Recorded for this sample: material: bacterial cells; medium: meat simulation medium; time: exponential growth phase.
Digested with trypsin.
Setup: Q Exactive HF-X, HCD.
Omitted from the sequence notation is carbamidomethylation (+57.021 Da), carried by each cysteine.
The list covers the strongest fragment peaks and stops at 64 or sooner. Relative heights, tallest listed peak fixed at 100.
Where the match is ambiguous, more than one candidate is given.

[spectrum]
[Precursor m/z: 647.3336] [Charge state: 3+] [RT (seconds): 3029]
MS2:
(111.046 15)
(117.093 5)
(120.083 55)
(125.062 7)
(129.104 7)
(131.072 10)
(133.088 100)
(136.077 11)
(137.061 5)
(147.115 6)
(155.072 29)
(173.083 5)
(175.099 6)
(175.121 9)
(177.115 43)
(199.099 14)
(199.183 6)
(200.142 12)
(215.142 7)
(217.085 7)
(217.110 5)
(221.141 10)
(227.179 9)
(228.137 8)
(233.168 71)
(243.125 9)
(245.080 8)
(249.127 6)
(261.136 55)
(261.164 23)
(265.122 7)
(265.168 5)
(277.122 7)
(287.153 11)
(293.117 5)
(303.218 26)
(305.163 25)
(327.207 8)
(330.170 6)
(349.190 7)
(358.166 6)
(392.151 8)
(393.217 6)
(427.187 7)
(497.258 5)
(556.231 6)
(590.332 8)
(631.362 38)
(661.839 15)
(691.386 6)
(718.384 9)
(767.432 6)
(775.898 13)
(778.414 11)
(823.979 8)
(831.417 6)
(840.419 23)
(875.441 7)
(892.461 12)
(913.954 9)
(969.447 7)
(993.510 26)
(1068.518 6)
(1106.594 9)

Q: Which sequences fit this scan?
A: LFEDLSEITNSTTADKR (0.99)

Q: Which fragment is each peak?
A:
120.083  imm(F)
175.121  y1
233.168  a2
261.164  b2
303.218  y2
330.170  internal-LSE
358.166  internal-EDL
392.151  internal-FED
497.258  y9^2+
590.332  y5
661.839  y12^2+
691.386  y6
718.384  y13^2+
775.898  y14^2+
778.414  y7
831.417  y15-18^2+
840.419  y15^2+
875.441  y8-17
892.461  y8
913.954  y16^2+
993.510  y9
1106.594  y10

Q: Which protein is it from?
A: Two-component system activity regulator YycH (yycH, A0AAW9K5I2, Carnobacterium maltaromaticum), residues 230 to 246.

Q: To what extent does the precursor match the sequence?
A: We calculate m/z 647.3251, so the error is +13.1 ppm.

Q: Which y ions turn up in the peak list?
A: y1, y2, y5, y6, y7, y8, y9, y10, y12, y13, y14, y15 and y16.